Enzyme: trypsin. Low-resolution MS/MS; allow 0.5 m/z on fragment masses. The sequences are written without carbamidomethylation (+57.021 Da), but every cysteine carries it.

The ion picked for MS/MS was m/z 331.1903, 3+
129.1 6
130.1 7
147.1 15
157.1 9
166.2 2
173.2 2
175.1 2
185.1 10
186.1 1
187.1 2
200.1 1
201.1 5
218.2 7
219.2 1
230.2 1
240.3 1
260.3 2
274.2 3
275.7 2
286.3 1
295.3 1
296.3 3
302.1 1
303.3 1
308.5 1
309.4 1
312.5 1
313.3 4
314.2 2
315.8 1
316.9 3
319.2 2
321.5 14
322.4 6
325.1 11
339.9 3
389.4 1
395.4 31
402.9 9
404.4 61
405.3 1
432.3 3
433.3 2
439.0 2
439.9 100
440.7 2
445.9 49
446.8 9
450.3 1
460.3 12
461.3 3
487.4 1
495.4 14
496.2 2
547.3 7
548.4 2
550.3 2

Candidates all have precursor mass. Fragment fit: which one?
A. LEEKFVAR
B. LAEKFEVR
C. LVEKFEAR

B
The matched b and y ions number 3 for A, 11 for B and 3 for C.

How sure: 0.99
Peak identities: a2 or y1-H2O (157.1), y1 (175.1), b2 (185.1), y2 (274.2), y4²⁺ (275.7), y5²⁺ (339.9), y6-H2O²⁺ (395.4), y6²⁺ (404.4), y7²⁺ (439.9), y4 (550.3)